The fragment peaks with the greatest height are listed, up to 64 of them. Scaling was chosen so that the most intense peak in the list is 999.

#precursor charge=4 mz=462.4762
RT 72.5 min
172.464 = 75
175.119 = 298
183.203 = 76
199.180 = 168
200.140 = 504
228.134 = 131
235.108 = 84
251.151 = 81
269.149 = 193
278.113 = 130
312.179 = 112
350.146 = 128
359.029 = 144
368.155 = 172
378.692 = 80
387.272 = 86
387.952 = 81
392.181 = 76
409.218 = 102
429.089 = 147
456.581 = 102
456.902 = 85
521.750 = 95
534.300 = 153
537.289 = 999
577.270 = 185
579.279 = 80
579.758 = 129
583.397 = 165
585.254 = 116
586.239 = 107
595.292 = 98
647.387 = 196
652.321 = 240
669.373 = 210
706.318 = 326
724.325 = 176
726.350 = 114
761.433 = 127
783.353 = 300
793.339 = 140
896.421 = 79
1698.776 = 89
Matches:
  ETHLNELNIMDPQHR [99%]
PTMs: none; Formula: C77H123N25O26S; Calculated mass: 1845.8792 Da; Explained intensity: 56%; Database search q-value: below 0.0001; Source protein: SAM and SH3 domain-containing protein 3 (Sash3, Q8K352); Location: 289-303; Species: Mus musculus; Neutral mass: 1845.876 Da
Peak labels: y1 175.119, int(LN-CO) 200.140, int(LN) 228.134, int(HL) 251.151, y4(2+) 269.149, y2 312.179, b3-H2O 350.146, b3 368.155, y6(2+) 392.181, y4 537.289, b5-H2O 577.270, b5 595.292, y5 652.321, b6-H2O 706.318, b6 724.325, y6 783.353

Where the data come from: Sampled organism(s): Mus musculus. Protease for the digest: trypsin. Instrument and fragmentation method: Orbitrap Exploris 480, HCD.